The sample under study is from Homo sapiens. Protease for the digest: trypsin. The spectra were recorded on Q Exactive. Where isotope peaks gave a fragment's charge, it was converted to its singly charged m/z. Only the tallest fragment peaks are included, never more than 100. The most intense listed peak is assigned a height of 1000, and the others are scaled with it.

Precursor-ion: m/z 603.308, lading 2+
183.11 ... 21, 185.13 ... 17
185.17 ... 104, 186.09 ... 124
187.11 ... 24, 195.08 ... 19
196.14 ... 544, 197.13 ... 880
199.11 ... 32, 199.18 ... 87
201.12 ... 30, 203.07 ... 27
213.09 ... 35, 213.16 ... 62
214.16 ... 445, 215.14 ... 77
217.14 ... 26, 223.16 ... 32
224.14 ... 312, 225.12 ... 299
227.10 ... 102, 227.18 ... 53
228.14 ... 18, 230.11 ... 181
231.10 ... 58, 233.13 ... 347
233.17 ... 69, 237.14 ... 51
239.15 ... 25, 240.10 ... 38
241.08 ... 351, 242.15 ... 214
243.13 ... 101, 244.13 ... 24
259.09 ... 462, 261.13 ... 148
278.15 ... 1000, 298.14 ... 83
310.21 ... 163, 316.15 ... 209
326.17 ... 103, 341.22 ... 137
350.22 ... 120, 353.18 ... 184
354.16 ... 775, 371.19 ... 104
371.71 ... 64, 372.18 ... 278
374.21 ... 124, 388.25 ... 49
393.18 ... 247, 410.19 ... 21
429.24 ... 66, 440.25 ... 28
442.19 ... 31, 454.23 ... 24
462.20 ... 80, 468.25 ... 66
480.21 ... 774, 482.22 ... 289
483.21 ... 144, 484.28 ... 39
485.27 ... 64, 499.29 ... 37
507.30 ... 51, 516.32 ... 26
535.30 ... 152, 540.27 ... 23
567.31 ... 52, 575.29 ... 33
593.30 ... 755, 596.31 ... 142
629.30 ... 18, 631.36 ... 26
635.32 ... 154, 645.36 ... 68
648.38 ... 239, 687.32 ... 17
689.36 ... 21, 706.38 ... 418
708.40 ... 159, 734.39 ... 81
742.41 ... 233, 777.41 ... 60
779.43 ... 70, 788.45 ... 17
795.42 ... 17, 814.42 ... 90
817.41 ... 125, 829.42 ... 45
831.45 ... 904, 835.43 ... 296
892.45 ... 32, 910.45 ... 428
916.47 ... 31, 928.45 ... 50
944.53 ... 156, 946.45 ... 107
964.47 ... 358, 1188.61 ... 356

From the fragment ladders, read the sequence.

Charge 2+ and m/z 603.308 put the neutral mass of the precursor at 1204.601 Da.

y series, C-terminal residue first, counted from water plus a proton (19.018):
y2 278.15: +259.13 = a gap, perhaps K + M
y3 393.18: +115.03 = D
y4 480.21: +87.03 = S
y5 593.30: +113.09 = L/I
y6 706.38: +113.08 = L/I
y7 835.43: +129.05 = E
y8 964.47: +129.04 = E
MH+ - last y ion: 241.14 = a gap, perhaps L/I + Q

b series, N-terminal residue first, counted from a proton (1.007):
b2 242.15: +241.14 = a gap, perhaps L/I + Q
b3 371.19: +129.04 = E

The steps fix (241.14 Da)EELLSD(259.13 Da), where a mass stands for residues that they leave open. Any L could be I.

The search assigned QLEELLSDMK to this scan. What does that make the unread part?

241.14 = QL (calculated 241.143)
259.13 = MK (calculated 259.135)
The whole peptide comes to 1204.601 Da, against 1204.601 measured.

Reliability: 0.99
Matched peaks: 183.11 is LS-H2O internal; 199.18 is LL-CO internal; 201.12 is LS internal; 203.07 is SD internal; 214.16 is a2; 215.14 is LE-CO internal; 224.14 is b2-H2O; 225.12 is b2-NH3; 227.18 is LL internal; 231.10 is EE-CO internal; 241.08 is EE-H2O internal; 242.15 is b2; 243.13 is LE internal; 259.09 is EE internal; 261.13 is y2-NH3; 278.15 is y2; 298.14 is LSD-H2O internal; 316.15 is LSD internal; 353.18 is b3-H2O; 354.16 is b3-NH3; 371.19 is b3; 372.18 is LEE internal; 393.18 is y3; 429.24 is LLSD internal; 462.20 is y4-H2O; 480.21 is y4; 482.22 is b4-H2O; 483.21 is b4-NH3; 575.29 is y5-H2O; 593.30 is y5; 689.36 is y6-NH3; 706.38 is y6; 708.40 is b6-H2O; 795.42 is b7-H2O; 817.41 is y7-H2O; 835.43 is y7; 910.45 is b8-H2O; 946.45 is y8-H2O; 964.47 is y8